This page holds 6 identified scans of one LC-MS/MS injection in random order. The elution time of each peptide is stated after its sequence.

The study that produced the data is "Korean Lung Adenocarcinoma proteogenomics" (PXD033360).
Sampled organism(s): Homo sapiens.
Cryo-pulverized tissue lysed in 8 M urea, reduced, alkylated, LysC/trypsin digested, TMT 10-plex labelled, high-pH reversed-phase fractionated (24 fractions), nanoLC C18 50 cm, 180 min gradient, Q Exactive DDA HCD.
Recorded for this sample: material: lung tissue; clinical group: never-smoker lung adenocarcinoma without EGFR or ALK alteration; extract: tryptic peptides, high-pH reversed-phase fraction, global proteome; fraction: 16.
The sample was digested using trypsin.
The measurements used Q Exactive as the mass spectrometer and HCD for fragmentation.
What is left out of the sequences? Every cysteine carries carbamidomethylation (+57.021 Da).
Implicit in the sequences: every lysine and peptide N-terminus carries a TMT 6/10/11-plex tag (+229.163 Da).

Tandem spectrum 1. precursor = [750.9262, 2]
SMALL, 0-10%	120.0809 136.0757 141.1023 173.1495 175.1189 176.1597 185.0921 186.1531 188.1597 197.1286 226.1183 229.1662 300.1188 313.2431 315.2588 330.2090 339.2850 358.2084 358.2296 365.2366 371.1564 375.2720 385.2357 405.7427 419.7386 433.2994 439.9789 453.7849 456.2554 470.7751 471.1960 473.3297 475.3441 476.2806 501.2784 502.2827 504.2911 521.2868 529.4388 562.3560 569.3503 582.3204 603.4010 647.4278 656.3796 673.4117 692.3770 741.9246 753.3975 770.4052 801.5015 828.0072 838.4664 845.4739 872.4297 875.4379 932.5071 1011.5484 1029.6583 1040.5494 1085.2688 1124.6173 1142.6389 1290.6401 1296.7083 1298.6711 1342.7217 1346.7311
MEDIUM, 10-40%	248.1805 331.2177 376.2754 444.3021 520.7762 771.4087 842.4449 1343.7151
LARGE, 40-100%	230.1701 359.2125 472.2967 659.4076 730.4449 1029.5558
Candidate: EIPSDAPWK, near certain
What each peak is: {"359.21": "b1", "230.17": "whole tag", "659.41": "y3", "730.44": "y4", "472.30": "b2", "1029.56": "y7", "376.28": "y1", "771.41": "b5", "331.22": "a1", "444.30": "a2", "842.44": "b6", "562.36": "y2", "1142.64": "y8", "932.51": "y6", "300.12": "PSD internal", "741.92": "prec-H2O++", "371.16": "PSDA internal", "845.47": "y5", "569.35": "b3", "1011.55": "y7-H2O", "656.38": "b4", "753.40": "b5-H2O", "185.09": "PS internal"}
tR = 144.1 min

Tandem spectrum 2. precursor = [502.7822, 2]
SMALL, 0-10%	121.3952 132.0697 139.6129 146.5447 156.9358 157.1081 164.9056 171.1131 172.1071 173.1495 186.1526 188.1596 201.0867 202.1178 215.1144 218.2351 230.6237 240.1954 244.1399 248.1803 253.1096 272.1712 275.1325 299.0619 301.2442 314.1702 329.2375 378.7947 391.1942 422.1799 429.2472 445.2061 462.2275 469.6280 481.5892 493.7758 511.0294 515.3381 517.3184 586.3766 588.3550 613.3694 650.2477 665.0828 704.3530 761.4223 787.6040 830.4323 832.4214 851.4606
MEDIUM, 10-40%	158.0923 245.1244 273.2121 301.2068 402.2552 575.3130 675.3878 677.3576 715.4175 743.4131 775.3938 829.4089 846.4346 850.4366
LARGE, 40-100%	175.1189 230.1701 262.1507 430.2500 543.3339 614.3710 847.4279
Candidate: AELAESR, near certain
What each peak is: {"262.15": "y2", "614.37": "b4", "430.25": "b2", "543.33": "b3", "175.12": "y1", "230.17": "whole tag", "743.41": "b5", "158.09": "y1-NH3", "245.12": "y2-NH3", "575.31": "y5", "301.21": "b1", "273.21": "a1", "402.26": "a2", "715.42": "a5", "515.34": "a3", "493.78": "prec-H2O++", "586.38": "a4", "704.35": "y6", "201.09": "AE internal", "445.21": "y4-NH3", "314.17": "ELA internal", "391.19": "y3", "244.14": "y2-H2O", "462.23": "y4", "157.11": "y1-H2O"}
tR = 86.9 min

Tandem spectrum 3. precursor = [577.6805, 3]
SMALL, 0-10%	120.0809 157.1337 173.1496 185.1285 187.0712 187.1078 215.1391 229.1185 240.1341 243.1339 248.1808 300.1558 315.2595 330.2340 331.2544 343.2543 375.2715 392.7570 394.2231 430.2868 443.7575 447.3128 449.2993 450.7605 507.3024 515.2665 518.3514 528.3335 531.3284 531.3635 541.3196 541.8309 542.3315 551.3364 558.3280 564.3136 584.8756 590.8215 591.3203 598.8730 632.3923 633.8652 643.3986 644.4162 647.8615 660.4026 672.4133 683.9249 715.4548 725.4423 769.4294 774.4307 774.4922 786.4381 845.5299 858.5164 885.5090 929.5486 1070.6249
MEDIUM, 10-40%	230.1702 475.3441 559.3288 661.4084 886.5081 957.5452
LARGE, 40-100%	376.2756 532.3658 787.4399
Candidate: LSEIDVALEGVK, near certain
What each peak is: {"787.44": "b5", "376.28": "y1", "532.37": "y3", "957.55": "b7", "559.33": "b3", "661.41": "y4", "886.51": "b6", "230.17": "whole tag", "475.34": "y2", "672.41": "b4", "774.49": "y5", "643.40": "y4-H2O", "343.25": "b1", "157.13": "AL-CO internal", "215.14": "EI-CO internal", "430.29": "b2", "243.13": "EI internal", "185.13": "AL internal", "315.26": "a1", "229.12": "ID internal", "858.52": "a6", "531.33": "a3", "300.16": "LEG internal", "644.42": "a4", "769.43": "b5-H2O", "929.55": "a7", "845.53": "y6", "187.07": "EG internal", "1070.62": "b8", "541.32": "b3-H2O"}
tR = 165.8 min

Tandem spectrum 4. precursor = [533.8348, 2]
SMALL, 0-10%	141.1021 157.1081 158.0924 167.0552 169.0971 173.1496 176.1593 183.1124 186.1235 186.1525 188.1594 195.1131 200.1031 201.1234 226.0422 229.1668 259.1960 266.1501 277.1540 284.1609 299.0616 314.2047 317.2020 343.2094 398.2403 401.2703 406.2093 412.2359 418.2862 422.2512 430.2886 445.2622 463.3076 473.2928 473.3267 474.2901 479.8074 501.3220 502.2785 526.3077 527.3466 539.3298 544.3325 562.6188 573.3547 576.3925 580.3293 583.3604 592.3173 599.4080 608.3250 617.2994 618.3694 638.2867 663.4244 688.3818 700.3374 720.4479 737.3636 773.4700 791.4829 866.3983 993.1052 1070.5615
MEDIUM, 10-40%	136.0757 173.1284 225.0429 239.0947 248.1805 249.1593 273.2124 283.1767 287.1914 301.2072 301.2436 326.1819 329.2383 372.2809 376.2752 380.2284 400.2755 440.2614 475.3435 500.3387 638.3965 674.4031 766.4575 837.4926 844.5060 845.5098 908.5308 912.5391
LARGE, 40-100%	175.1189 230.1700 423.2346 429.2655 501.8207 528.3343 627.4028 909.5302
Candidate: AQVVPPAR, very likely
What each peak is: {"230.17": "whole tag", "528.33": "b3", "627.40": "b4", "175.12": "y1", "429.27": "b2", "423.23": "y4-NH3", "440.26": "y4", "301.21": "b1", "500.34": "a3", "273.21": "a1", "638.40": "y6", "766.46": "y7", "326.18": "y3-NH3", "539.33": "y5", "401.27": "a2", "599.41": "a4", "266.15": "PPA internal", "158.09": "y1-NH3", "343.21": "y3", "412.24": "b2-NH3", "157.11": "y1-H2O", "422.25": "y4-H2O"}
tR = 92.7 min

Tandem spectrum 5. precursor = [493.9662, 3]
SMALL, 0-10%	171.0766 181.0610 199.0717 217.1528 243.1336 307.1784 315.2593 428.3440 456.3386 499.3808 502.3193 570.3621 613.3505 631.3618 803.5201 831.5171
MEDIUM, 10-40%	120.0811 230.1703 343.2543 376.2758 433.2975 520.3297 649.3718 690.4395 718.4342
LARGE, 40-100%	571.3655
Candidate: LIDFLESGK, near certain
What each peak is: {"571.37": "b3", "718.43": "b4", "520.33": "y3", "433.30": "y2", "230.17": "whole tag", "120.08": "immonium F", "649.37": "y4", "376.28": "y1", "343.25": "b1", "690.44": "a4", "631.36": "y4-H2O", "456.34": "b2", "831.52": "b5", "315.26": "a1", "428.34": "a2", "803.52": "a5", "243.13": "LE internal", "502.32": "y3-H2O", "217.15": "y2++"}
tR = 170.7 min

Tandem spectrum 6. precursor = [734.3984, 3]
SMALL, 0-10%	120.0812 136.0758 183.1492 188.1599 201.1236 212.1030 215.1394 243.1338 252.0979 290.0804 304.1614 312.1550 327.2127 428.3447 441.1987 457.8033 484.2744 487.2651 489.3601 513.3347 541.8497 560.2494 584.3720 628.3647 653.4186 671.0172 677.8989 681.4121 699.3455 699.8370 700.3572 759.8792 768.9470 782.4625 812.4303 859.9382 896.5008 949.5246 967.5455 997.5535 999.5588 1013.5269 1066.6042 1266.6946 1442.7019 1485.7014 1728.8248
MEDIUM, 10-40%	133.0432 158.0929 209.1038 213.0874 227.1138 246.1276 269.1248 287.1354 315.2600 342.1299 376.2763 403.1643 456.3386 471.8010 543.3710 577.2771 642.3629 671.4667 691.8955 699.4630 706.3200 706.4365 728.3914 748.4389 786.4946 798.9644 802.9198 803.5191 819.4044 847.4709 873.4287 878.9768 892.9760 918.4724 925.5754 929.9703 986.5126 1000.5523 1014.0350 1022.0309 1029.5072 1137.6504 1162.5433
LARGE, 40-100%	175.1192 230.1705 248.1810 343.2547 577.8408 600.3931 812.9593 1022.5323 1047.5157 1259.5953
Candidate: LISGVSRPDEVLECIER, near certain
What each peak is: {"230.17": "whole tag", "175.12": "y1", "577.84": "b9++", "1259.60": "y10", "1047.52": "y8", "343.25": "b1", "812.96": "b13++", "600.39": "b4", "577.28": "y4", "315.26": "a1", "699.46": "b5", "471.80": "b7++", "819.40": "y6", "642.36": "b10++", "691.90": "b11++", "929.97": "y16++", "918.47": "y7", "748.44": "b12++", "456.34": "b2", "892.98": "b14++", "873.43": "y15++", "706.32": "y5", "925.58": "b7-NH3", "342.13": "PDE internal", "213.09": "PD internal", "786.49": "b6", "1014.04": "b16++", "543.37": "b3", "287.14": "y2-NH3", "1137.65": "b9-NH3", "728.39": "prec-H2O+++", "1162.54": "y9", "671.47": "a5", "1029.51": "y8-H2O", "158.09": "y1-NH3", "403.16": "LEC internal", "133.04": "immonium C(cam)", "1485.70": "y12-NH3", "949.52": "b15++", "304.16": "y2", "428.34": "a2", "441.20": "PDEV internal", "560.25": "y4-NH3", "699.35": "y11-H2O++", "243.13": "LE internal", "1728.82": "y15-NH3", "215.14": "LE-CO internal", "290.08": "EC internal", "699.84": "y11-NH3++", "201.12": "IS internal", "1266.69": "b10-NH3"}
tR = 157.4 min